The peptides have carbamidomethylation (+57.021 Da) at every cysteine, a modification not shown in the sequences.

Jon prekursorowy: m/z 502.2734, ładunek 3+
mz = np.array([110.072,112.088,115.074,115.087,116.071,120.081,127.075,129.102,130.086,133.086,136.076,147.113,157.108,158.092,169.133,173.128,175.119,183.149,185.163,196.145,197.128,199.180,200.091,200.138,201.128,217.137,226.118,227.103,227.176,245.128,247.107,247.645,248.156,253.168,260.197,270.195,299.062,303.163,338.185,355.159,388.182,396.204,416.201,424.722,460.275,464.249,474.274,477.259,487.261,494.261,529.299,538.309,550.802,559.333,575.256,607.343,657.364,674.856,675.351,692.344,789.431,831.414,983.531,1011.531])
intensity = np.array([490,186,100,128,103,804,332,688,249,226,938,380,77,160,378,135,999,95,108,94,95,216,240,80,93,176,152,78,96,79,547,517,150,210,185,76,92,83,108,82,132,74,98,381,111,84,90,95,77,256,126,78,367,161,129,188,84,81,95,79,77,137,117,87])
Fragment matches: 175.119 = y1 +R; 247.645 = y3++ +YR; 831.414 = y6 +PQ(-17.03)E; 494.261 = y7++ +R; 550.802 = y8++ +L; 607.343 = y9++ +L; 1011.531 = b8; 157.108 = y1-H2O; 158.092 = y1-NH3; 477.259 = y3-NH3; 303.163 = y4-H2O++; 388.182 = b3-NH3; 657.364 = b5-NH3; 983.531 = a8; 112.088 = R-NH3 immonium; 136.076 = Y immonium
Plausible peptides:
1. QYLLRPQ(-17.03)EYRR (45%)

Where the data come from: organism=Mus musculus. Recorded for this sample: strain: C57BL/6J; material: retina; extract: global proteome (no glycan enrichment). Proteolysis: trypsin. The instrument was LTQ Orbitrap Velos, and the fragmentation method was HCD.